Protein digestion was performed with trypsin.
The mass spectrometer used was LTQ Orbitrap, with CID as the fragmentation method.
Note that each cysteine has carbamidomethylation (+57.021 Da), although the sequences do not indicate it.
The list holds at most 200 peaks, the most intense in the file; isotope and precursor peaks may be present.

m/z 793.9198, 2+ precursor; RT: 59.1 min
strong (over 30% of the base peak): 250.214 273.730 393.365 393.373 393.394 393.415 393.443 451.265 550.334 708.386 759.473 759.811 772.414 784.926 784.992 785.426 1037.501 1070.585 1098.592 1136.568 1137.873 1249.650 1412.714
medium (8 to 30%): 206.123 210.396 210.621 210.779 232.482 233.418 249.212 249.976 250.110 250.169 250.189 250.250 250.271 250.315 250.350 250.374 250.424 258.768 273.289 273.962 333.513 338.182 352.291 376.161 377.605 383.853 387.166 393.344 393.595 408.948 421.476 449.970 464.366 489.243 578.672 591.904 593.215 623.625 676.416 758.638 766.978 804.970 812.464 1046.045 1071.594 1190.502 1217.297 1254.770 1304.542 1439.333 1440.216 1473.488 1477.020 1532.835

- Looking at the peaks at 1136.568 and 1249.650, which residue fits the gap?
  The gap comes to 113.082. The residue that fits is leucine or isoleucine (L/I), residue mass 113.084.

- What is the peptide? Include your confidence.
  (+43.01)-QFGLSAQYVVLYR
ID confidence: 0.90

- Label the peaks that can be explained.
  338.182 = y2, 451.265 = y3, 550.334 = y4, 812.464 = y6, 1098.592 = y9, 708.386 = y12++, 376.161 = b3, 489.243 = b4, 1037.501 = b9, 1136.568 = b10, 1249.650 = b11, 1412.714 = b12